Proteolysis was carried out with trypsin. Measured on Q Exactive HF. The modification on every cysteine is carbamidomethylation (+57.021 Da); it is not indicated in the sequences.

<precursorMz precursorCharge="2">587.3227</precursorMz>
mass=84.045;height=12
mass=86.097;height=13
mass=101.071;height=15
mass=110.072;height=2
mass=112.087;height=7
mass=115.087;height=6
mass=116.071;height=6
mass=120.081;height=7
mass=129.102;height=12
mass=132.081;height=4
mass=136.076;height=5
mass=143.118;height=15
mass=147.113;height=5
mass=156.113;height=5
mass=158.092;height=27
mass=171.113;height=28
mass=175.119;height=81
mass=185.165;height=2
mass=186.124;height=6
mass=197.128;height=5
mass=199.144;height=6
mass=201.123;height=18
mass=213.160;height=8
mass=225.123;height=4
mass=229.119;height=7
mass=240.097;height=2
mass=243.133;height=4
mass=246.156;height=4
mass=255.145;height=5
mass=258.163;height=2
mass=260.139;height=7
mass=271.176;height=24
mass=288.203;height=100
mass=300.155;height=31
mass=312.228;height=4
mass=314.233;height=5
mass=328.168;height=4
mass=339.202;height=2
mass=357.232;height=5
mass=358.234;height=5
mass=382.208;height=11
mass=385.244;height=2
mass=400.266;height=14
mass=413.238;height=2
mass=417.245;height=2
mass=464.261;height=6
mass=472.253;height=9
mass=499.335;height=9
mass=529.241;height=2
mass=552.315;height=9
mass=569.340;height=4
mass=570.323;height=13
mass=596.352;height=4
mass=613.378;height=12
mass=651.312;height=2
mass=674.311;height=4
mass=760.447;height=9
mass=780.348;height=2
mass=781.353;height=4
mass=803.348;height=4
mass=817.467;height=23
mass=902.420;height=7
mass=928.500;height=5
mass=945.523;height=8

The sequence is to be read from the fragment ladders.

The 2+ precursor ion, m/z 587.3227, has neutral mass 1172.631 Da.

y series, C-terminal end first, starting from the mass of water plus a proton (19.018):
y1 175.119: +156.101 = R
y3 400.266: +225.147 = a mass that would fit K + P
y4 499.335: +99.069 = V
y5 613.378: +114.043 = N
y6 760.447: +147.069 = F
y7 817.467: +57.020 = G
y8 945.523: +128.056 = Q
Step from the final y ion to the whole peptide (MH+): 228.12 = a mass that would fit D + L/I, or E + V

The steps fix (228.12 Da)QGFNV(225.147 Da)R, where a mass stands for residues that they leave open.

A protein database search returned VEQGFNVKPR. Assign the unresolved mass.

VE weighs 228.111, for the gap of 228.12.
KP weighs 225.148, for the gap of 225.147.
Peptide mass: 1172.630 Da (calculated).

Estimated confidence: almost certain
Ions assigned: 175.12 [y1], 158.09 [y1-NH3], 817.47 [y7], 201.12 [a2], 101.07 [Imm-Q], 400.27 [y3], 84.05 [Imm-E-H2O], 613.38 [y5], 760.45 [y6], 499.34 [y4], 945.52 [y8], 229.12 [b2], 120.08 [Imm-F], 112.09 [Imm-R-NH3], 255.15 [y2-NH3], 928.50 [y8-NH3], 596.35 [y5-NH3]